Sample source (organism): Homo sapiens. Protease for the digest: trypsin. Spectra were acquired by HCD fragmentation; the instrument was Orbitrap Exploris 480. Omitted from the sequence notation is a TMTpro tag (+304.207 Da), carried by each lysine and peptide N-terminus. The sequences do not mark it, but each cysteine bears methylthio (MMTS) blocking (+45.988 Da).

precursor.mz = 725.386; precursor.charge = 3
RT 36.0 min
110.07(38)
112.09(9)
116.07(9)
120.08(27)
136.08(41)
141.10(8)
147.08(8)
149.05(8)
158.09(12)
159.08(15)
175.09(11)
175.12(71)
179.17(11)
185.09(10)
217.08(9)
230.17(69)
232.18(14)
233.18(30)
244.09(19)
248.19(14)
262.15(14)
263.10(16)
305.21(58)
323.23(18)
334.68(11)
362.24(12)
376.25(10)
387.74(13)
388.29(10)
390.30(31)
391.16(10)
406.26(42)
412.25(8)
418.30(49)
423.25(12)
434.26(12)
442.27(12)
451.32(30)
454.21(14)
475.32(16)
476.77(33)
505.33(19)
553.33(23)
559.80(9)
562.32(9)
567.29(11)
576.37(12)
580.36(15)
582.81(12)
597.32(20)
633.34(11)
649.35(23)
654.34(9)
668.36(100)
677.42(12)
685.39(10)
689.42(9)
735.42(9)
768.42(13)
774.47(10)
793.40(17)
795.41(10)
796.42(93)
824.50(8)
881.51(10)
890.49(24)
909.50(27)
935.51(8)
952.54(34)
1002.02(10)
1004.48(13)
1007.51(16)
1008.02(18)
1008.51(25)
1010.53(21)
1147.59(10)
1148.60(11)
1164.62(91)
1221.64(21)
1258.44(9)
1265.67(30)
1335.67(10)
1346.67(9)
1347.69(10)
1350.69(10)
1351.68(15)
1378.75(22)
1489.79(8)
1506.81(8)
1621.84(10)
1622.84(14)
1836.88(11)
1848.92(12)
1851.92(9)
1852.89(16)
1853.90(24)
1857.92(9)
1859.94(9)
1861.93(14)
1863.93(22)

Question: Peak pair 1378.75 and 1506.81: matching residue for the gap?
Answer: Peak-to-peak difference 128.06; matches glutamine (Q), residue mass 128.06.

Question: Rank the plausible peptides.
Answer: TFDQLTPDESKER
Confidence: 99%

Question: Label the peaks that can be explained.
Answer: 112.09 = imm(R-NH3); 120.08 = imm(F); 158.09 = y1-NH3; 175.12 = y1; 305.21 = whole tag; 391.16 = internal FDQ; 406.26 = b1; 412.25 = y4++; 476.77 = y5++; 553.33 = b2; 582.81 = y7++; 633.34 = y8++; 668.36 = b3; 768.42 = a4; 796.42 = b4; 881.51 = a5; 909.50 = b5; 935.51 = y5-NH3; 952.54 = y5; 1147.59 = y7-NH3; 1148.60 = y7-NH3 13C; 1164.62 = y7; 1265.67 = y8; 1351.68 = b9; 1378.75 = y9; 1489.79 = y10-NH3; 1506.81 = y10; 1621.84 = y11; 1622.84 = y11 13C